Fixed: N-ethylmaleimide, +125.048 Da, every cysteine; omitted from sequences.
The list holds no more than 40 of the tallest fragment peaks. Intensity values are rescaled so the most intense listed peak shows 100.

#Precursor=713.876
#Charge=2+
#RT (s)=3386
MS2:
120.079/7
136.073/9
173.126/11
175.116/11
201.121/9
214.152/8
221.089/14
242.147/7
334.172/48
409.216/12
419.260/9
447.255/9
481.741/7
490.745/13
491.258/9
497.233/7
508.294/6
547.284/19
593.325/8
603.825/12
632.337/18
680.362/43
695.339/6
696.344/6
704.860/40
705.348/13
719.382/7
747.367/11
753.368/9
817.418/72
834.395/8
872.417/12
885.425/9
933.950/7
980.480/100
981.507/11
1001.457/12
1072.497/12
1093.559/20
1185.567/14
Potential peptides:
* YGLIYHSTFIGR (prob. 0.99)
Modifications: none; Backbone bonds with an ion: 8 of 11; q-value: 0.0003; Precursor neutral mass: 1425.737 Da; Residues whose order the peaks leave open: T8-G11
Peaks accounted for: 175.116 -> y1, 593.325 -> y5, 680.362 -> y6, 817.418 -> y7, 409.216 -> y7²⁺, 980.480 -> y8, 490.745 -> y8²⁺, 1093.559 -> y9, 547.284 -> y9²⁺, 603.825 -> y10²⁺, 632.337 -> y11²⁺, 221.089 -> b2, 334.172 -> b3, 447.255 -> b4, 747.367 -> b6, 834.395 -> b7, 481.741 -> y8-H2O²⁺, 419.260 -> a4, 719.382 -> a6, 704.860 -> parent-H2O²⁺, 705.348 -> parent-NH3²⁺, 120.079 -> Imm-F, 136.073 -> Imm-Y

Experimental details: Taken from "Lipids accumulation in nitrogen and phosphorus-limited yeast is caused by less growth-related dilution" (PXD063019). Species in the dataset: Yarrowia lipolytica and Rhodotorula toruloides. Conditions of this sample: strain: IFO0880; material: cells; method: label-free data-dependent acquisition, Orbitrap Fusion Lumos. The digesting enzyme was trypsin. Acquired with HCD fragmentation.